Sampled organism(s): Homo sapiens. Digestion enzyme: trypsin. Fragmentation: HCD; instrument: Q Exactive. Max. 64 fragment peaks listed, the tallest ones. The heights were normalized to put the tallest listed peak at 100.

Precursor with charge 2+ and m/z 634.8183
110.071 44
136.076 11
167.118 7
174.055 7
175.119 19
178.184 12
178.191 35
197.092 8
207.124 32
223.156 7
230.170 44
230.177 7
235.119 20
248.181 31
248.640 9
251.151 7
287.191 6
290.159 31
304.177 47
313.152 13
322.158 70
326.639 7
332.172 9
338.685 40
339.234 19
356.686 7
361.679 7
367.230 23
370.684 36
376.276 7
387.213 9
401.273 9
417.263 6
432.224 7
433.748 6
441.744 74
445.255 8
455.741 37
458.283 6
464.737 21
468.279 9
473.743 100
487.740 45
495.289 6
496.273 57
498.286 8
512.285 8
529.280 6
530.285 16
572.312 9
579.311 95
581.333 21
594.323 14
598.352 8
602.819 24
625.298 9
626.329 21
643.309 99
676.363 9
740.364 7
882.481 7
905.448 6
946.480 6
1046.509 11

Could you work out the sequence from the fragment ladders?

Precursor: m/z 634.8183; charge: 2+; neutral mass: 1267.622 Da.

y ladder, starting at 19.018 for water plus a proton, read from the C-terminus:
y 432.224: +413.206 = residues not identified by this step
y 529.280: +97.056 = P
y 626.329: +97.049 = P
From the end of the y ladder to the whole peptide (MH+): 642.30 = residues not identified by this step

Starting from a proton (1.007), the b series reads from the N-terminus:
b1 367.230: +366.223 = H with the terminal +229.16
b2 496.273: +129.043 = E
b3 643.309: +147.036 = M(+15.99)
b4 740.364: +97.055 = P

Putting the steps together: (tmt)-HEM(ox)PP<413.206>. This is not a full sequence.

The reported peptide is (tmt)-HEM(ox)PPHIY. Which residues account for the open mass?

Gap 413.206 -> HIY (413.206)
Total: 1267.622 Da calculated, 1267.622 Da from the precursor.

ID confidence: 99%
Explained peaks: 110.071: H immonium; 136.076: Y immonium; 230.170: cleaved tag; 332.172: int. PPH; 339.234: a1+; 361.679: b4-H2O++; 367.230: b1+; 370.684: b4++; 432.224: y3+; 445.255: int. PPHI; 468.279: a2+; 487.740: b6++; 496.273: b2+; 529.280: y4+; 579.311: b3-CH4SO+; 602.819: precursor-CH4SO++; 625.298: b3-H2O+; 626.329: y5+; 643.309: b3+; 676.363: b4-CH4SO+; 740.364: b4+